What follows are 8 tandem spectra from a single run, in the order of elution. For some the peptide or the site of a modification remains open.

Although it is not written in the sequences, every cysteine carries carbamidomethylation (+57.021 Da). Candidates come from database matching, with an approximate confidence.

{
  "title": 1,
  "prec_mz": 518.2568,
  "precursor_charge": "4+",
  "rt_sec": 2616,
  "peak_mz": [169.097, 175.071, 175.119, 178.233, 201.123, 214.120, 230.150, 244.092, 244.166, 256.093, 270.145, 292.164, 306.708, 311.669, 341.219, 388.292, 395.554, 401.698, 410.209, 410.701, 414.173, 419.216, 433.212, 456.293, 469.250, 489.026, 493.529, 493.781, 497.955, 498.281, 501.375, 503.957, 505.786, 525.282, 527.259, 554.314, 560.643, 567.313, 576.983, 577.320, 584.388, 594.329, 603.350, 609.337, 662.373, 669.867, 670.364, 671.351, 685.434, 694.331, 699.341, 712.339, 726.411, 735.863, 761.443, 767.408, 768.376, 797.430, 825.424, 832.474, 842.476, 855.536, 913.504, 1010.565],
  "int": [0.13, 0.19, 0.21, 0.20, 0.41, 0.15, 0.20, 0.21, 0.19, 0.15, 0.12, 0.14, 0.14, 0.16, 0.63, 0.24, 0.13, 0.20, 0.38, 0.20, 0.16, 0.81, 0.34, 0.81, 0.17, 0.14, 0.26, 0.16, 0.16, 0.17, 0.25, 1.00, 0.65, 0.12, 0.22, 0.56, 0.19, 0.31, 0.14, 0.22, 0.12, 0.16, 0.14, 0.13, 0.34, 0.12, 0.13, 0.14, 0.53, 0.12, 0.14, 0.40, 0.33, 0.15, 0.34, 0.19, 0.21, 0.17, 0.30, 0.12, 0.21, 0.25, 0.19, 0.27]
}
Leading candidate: DQLRDAS(+79.97)PPPAFKPEPPK, probability 99%
Molecular formula: C90H141N24O30P
Explained intensity: 24%
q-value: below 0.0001
Protein: Tight junction protein 2 (Tjp2, Q9Z0U1)
Assignments:
244.092  b2
244.166  y2
292.164  internal PPP
341.219  y3
433.212  b8-H3PO4^2
505.786  y9^2
554.314  y10^2
567.313  y5
594.329  y11-NH3^2
699.341  b6
842.476  y7
913.504  y8
1010.565  y9

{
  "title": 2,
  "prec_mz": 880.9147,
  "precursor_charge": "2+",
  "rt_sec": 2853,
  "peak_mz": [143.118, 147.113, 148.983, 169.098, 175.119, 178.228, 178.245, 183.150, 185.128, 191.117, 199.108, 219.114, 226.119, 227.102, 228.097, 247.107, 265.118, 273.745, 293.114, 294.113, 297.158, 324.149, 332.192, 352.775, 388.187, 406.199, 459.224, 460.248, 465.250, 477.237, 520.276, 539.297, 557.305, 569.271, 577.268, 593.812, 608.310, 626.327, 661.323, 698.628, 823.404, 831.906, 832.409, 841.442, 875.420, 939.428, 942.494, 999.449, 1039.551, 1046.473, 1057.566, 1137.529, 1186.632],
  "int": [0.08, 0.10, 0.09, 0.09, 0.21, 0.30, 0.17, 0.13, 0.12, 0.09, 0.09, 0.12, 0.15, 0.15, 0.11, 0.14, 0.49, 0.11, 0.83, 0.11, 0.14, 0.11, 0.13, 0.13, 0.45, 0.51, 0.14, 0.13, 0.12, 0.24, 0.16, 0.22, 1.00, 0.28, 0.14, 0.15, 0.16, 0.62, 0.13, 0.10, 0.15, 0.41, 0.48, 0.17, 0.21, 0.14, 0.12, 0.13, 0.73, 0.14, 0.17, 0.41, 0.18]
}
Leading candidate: EYLAFPTSKS(+79.97)PGAGQK, probability 98%
Molecular formula: C76H118N19O27P
Explained intensity: 61%
Protein: Sphingomyelin phosphodiesterase 3 (Smpd3, Q9JJY3)
Assignments:
147.113  y1
185.128  internal LA
191.117  internal AF-CO
199.108  internal PT
219.114  internal AF
226.119  internal PGA
265.118  a2
293.114  b2
332.192  y3
388.187  b3-H2O
406.199  b3
459.224  b4-H2O
460.248  y5
477.237  b4
520.276  y11-H3PO4^2
557.305  y6
569.271  y11^2
593.812  y12-H3PO4^2
626.327  y7-H3PO4
939.428  y9
942.494  y10-H3PO4
1039.551  y11-H3PO4
1137.529  y11
1186.632  y12-H3PO4

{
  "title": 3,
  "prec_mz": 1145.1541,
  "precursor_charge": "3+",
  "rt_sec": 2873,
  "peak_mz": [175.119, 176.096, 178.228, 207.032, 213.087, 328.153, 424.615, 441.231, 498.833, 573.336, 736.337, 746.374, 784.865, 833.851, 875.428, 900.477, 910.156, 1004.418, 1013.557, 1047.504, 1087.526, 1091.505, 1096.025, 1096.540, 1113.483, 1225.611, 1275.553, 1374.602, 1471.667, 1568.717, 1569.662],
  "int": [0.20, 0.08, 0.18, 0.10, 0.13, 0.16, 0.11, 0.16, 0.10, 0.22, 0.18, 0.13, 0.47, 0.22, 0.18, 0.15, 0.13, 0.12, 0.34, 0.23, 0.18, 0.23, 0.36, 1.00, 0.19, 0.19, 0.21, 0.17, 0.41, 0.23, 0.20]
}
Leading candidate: KNTTKPETIPDMEDS(+79.97)PPVS(+79.97)DSEEQQESVR, probability 80% / KNTTKPETIPDMEDS(+79.97)PPVSDS(+79.97)EEQQESVR, probability 5%
Protein: Death-inducer obliterator 1 (Dido1, Q8C9B9)
Assignments (top candidate):
175.119  y1
213.087  internal PD
441.231  internal PETI
573.336  b5
736.337  y13-H3PO4^2
746.374  y6
784.865  y14-H3PO4^2
833.851  y14^2
875.428  y7
900.477  b8
1013.557  b9
1091.505  y9
1275.553  y11-H3PO4
1374.602  y12-H3PO4
1471.667  y13-H3PO4
1568.717  y14-H3PO4
1569.662  y13

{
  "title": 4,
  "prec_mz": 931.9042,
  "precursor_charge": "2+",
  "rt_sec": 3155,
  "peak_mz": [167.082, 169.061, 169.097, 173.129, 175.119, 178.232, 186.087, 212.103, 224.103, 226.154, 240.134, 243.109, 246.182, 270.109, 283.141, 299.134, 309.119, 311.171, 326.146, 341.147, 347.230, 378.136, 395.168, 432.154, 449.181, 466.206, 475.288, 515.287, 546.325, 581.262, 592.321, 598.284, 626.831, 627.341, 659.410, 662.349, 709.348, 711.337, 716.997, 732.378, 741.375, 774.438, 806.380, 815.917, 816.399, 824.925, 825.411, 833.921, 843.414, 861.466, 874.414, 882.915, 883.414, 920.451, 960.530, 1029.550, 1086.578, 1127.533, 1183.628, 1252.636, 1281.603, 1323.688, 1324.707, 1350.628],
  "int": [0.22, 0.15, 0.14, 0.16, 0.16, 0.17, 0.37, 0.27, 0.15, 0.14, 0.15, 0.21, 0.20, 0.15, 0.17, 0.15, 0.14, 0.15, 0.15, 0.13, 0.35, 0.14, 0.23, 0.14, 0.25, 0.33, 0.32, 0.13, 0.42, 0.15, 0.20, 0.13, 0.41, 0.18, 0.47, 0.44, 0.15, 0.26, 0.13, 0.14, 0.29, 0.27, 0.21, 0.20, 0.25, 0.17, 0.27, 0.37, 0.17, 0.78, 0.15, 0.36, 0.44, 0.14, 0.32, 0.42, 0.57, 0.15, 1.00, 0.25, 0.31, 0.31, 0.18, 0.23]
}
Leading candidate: GQGTAS(+79.97)PGS(+79.97)VSDLAQTVK, probability 98%
Molecular formula: C70H121N21O34P2
Explained intensity: 50%
Protein: Adenylate cyclase type 9 (Adcy9, P51830)
Assignments:
169.061  b2-NH3
186.087  b2
243.109  b3
246.182  y2
326.146  b4-H2O
347.230  y3
475.288  y4
515.287  y10-H3PO4^2
546.325  y5
592.321  y12-H3PO4^2
659.410  y6
711.337  y14-H3PO4^2
774.438  y7
861.466  y8
882.915  parent-H3PO4^2
883.414  parent-H3PO4^2 M+1
960.530  y9
1029.550  y10-H3PO4
1086.578  y11-H3PO4
1127.533  y10
1183.628  y12-H3PO4
1281.603  y12
1350.628  y13-H3PO4

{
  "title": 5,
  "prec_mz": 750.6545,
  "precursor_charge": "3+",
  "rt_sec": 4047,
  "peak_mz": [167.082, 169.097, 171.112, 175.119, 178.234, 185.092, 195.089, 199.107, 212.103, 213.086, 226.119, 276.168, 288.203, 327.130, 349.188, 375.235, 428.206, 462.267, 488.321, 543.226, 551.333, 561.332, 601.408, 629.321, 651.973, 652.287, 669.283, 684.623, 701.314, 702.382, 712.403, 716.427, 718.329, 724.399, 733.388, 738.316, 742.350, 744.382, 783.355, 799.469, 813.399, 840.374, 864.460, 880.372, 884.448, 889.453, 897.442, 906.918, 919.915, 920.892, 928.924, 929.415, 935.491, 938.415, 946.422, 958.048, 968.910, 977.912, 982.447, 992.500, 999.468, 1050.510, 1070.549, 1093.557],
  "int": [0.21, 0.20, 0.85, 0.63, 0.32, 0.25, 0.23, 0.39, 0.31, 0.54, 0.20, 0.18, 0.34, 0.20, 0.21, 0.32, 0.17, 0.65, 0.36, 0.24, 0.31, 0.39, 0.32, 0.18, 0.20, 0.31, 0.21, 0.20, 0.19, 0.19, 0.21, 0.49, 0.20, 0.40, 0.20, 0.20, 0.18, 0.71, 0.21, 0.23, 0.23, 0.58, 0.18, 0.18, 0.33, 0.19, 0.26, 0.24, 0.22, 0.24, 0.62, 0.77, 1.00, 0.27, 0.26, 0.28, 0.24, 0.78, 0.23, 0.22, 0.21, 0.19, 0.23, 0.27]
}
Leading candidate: QSLNS(+79.97)PS(+79.97)PGETEM(+15.99)DLLVTR, probability 60% / QS(+79.97)LNSPS(+79.97)PGETEM(+15.99)DLLVTR, probability 15% / QS(+79.97)LNS(+79.97)PSPGETEM(+15.99)DLLVTR, probability 10%
Assignments (top candidate):
175.119  y1
276.168  y2
375.235  y3
488.321  y4
601.408  y5
716.427  y6
799.469  y7-CH4SO
992.500  y8
1093.557  y9
Probable second peptide in the scan: HGGYQPSDEHKTDLNPDNLQGGDDLDPNYVLSSR, charge 5, m/z 751.55; its peaks: b2 195.089, y4 462.267, y5 561.332, y6 724.399, y8 935.491

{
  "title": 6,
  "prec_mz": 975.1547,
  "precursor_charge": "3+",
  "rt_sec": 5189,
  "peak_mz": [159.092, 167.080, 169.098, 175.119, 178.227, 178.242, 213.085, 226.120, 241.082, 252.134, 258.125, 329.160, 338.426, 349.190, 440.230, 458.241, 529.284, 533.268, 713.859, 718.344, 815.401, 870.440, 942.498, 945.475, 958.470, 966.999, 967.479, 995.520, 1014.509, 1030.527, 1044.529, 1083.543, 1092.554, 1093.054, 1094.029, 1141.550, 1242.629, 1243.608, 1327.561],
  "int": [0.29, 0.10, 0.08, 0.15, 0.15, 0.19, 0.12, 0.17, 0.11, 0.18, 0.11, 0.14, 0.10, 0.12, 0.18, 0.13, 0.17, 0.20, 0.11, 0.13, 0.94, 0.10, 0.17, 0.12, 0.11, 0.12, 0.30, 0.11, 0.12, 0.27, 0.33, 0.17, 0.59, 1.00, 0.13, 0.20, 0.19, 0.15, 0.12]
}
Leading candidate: LSLWAAPPGPPLSGGLS(+79.97)PDSKPGGAPSSSR, probability 80% / LSLWAAPPGPPLS(+79.97)GGLSPDSKPGGAPSSSR, probability 10%
Protein: Arf-GAP with GTPase, ANK repeat and PH domain-containing protein 2 (Agap2, Q3UHD9)
Assignments (top candidate):
159.092  imm W
169.098  internal AP
175.119  y1
213.085  internal PD
226.120  internal GAP
252.134  internal PPG
258.125  internal WA
329.160  internal WAA
349.190  y3
458.241  internal SLWA
533.268  y5
718.344  y8
815.401  y9
942.498  parent-H3PO4^3
966.999  y21-H3PO4^2
995.520  y22-H3PO4^2
1030.527  y11
1092.554  y24-H3PO4^2
1093.054  y24-H3PO4^2 M+1
1141.550  y24^2
1242.629  y13

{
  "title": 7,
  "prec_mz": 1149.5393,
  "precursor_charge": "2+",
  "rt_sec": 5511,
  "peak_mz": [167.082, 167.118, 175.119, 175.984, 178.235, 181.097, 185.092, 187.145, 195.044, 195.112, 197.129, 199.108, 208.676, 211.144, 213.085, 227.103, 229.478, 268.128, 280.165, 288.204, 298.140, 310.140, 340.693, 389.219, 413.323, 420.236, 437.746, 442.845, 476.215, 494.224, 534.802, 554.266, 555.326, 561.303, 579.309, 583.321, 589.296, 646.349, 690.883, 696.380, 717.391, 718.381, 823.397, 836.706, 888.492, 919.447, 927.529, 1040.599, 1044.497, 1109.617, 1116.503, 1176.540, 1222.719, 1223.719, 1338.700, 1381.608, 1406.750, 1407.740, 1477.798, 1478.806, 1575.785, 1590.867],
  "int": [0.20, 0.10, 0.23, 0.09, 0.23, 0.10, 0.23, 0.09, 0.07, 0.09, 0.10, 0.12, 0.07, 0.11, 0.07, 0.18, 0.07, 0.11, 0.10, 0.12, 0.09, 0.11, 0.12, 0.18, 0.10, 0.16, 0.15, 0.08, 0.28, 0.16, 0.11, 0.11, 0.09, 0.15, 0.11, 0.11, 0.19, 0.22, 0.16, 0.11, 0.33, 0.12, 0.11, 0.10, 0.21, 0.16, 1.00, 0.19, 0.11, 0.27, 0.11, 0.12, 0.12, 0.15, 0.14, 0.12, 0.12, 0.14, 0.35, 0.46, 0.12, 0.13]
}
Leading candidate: EPTPSIAS(+79.97)DIS(+79.97)LPIATQELR, probability 70% / EPT(+79.97)PSIASDIS(+79.97)LPIATQELR, probability 20% / EPTPS(+79.97)IASDIS(+79.97)LPIATQELR, probability 10%
Protein: Extended synaptotagmin-2 (Esyt2, Q3TZZ7)
Assignments (top candidate):
175.119  y1
199.108  a2
227.103  b2
288.204  y2
310.140  b3-H2O
494.224  b5-H2O
555.326  y10-H3PO4^2
646.349  y5
717.391  y6
927.529  y8
1222.719  y11-H3PO4
1223.719  y11-H3PO4 M+1
1575.785  y14-H3PO4

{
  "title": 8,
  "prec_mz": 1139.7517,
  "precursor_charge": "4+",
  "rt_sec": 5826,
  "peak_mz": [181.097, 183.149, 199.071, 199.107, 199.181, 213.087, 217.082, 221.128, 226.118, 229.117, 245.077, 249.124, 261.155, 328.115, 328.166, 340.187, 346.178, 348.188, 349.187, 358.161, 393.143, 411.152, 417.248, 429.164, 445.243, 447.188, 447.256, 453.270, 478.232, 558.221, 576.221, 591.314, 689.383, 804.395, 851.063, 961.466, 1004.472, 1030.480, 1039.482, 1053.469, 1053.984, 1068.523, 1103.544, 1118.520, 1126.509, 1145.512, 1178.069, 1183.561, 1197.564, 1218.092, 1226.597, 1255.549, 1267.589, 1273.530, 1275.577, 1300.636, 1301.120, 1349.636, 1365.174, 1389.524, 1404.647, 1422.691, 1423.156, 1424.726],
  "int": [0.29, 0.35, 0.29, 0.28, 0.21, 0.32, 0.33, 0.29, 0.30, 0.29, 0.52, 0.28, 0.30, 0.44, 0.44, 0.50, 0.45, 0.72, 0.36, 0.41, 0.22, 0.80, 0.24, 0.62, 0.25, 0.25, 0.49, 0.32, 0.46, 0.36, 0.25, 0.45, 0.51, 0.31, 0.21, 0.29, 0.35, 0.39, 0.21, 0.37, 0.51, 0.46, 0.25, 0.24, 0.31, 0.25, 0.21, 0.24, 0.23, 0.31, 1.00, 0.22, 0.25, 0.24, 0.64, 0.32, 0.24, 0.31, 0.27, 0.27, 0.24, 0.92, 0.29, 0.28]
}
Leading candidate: ESETFSDSS(+79.97)PIEIIDEFPTFVSAKDDS(+79.97)PKEYTDLEVSNK, probability 60% / ESETFSDS(+79.97)SPIEIIDEFPTFVSAKDDS(+79.97)PKEYTDLEVSNK, probability 10% / ESETFSDSS(+79.97)PIEIIDEFPTFVS(+79.97)AKDDSPKEYTDLEVSNK, probability 5%
Assignments (top candidate):
199.071  b2-H2O
217.082  b2
261.155  y2
328.115  b3-H2O
328.166  internal FPT-H2O
340.187  internal PIE
346.178  internal FPT
348.188  y3
358.161  internal IDE
429.164  b4-H2O
445.243  internal PTFV
447.256  y4
453.270  internal PIEI
689.383  y6
1004.472  y18-H3PO4^2
1053.469  y18^2
1068.523  y9
1178.069  y21-H3PO4^2
1197.564  y10
1226.597  y22-H3PO4^2
1275.577  y22^2
1389.524  b12
1404.647  y24-H2O^2

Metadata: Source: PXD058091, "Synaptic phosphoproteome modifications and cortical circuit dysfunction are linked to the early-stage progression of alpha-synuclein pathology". The biological source of the sample is Mus musculus. Sample conditions: strain: C57; material: sensorimotor cortex homogenate; treatment: monomeric alpha-synuclein (control); time: 3 months post-injection; extract: phosphopeptide enrichment (PolyMAC). Proteolytic enzyme: trypsin. Instrument: Orbitrap Fusion Lumos, HCD.